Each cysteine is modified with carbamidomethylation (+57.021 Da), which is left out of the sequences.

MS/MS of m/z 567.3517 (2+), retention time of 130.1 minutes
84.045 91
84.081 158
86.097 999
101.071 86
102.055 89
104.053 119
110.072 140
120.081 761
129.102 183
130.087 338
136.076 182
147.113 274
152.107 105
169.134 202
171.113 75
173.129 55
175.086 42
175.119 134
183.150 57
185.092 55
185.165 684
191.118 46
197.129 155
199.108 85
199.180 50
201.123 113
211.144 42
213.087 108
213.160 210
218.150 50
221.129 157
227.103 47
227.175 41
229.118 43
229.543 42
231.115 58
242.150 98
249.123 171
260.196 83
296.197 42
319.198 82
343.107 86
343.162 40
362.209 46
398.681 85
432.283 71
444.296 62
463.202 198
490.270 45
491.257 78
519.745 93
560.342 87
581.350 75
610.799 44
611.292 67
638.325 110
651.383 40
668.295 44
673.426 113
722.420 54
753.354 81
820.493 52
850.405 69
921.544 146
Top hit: LVTFIQLTAK
Chance of being right: 99%
Next best: none
Mods: none
Chemical formula: C54H92N12O14
Mass error: +2.9 ppm
Share of listed intensity explained: 61%
Bond coverage: 8 of 9
Protein: Clustered mitochondria protein homolog (clu-1, P34466)
Protein positions: 617-626
Taxon: Caenorhabditis elegans
Order taken from the database: L1-V2
Fragment assignments:
84.045: imm Q-NH3
84.081: imm K-NH3
86.097: imm L/I
101.071: imm Q
120.081: imm F
129.102: y(1)-H2O
130.087: y(1)-NH3
147.113: y(1)
185.165: a(2)
201.123: y(2)-NH3
213.160: b(2)
218.150: y(2)
221.129: int(TF-CO)
231.115: int(TF-H2O)
242.150: int(IQ)
249.123: int(TF)
296.197: b(3)-H2O
319.198: y(3)
362.209: int(TFI)
432.283: y(4)
490.270: int(TFIQ)
560.342: y(5)
673.426: y(6)
820.493: y(7)
921.544: y(8)
Apparently also in the isolation window: FANEVAAFPDFGTTGR (3+), giving y(1) 175.119, y(5) 491.257, y(6) 638.325, y(7) 753.354, y(8) 850.405

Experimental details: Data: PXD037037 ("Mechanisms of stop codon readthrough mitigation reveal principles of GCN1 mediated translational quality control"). Species listed for the study: Caenorhabditis elegans and Homo sapiens. The proteins had been digested by trypsin. Mass spectrometer: Q Exactive HF. Fragmentation method: HCD.